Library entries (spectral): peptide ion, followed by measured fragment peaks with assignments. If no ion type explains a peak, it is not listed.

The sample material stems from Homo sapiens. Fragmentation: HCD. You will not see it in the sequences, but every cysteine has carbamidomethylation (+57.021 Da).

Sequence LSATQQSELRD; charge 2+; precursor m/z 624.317
(131.0818 6%) "internal-SA-CO", (145.0976 5%) "internal-AT-CO", (155.0818 7%) "internal-AT-H2O"
(159.0768 6%) "internal-SA", (173.0931 10%) "internal-AT", (173.1291 27%) "a2"
(183.1137 48%) "b2-H2O", (201.1242 27%) "b2", (212.1038 11%) "internal-TQ-H2O"
(230.1147 22%) "internal-TQ", (242.1147 14%) "internal-SAT-H2O", (254.1507 32%) "b3-H2O"
(257.1255 5%) "internal-QQ", (260.1245 5%) "internal-SAT", (270.1931 6%) "internal-LR"
(273.1205 5%) "y2-NH3", (290.1468 29%) "y2", (355.1988 9%) "b4-H2O"
(373.2103 10%) "b4", (386.2051 5%) "y3-NH3", (403.2318 72%) "y3"
(429.2108 15%) "y7-H2O^2", (480.2281 8%) "y8-NH3^2", (483.2585 5%) "b5-H2O"
(486.2685 8%) "internal-SELR", (488.7391 5%) "y8^2", (501.2653 5%) "b5"
(514.2642 5%) "y4-H2O", (532.2750 25%) "y4", (558.7691 6%) "y10-H2O^2"
(619.3074 96%) "y5", (729.3536 27%) "y6-H2O", (730.3425 40%) "y6-NH3"
(747.3658 100%) "y6", (857.4150 13%) "y7-H2O", (858.4000 37%) "y7-NH3"
(875.4252 65%) "y7", (976.4738 68%) "y8", (1029.5023 5%) "y9-H2O"
(1030.4884 7%) "y9-NH3", (1047.5109 48%) "y9", (1116.5372 7%) "y10-H2O"
(1117.5244 7%) "y10-NH3", (1134.5427 26%) "y10"
How sure: 99%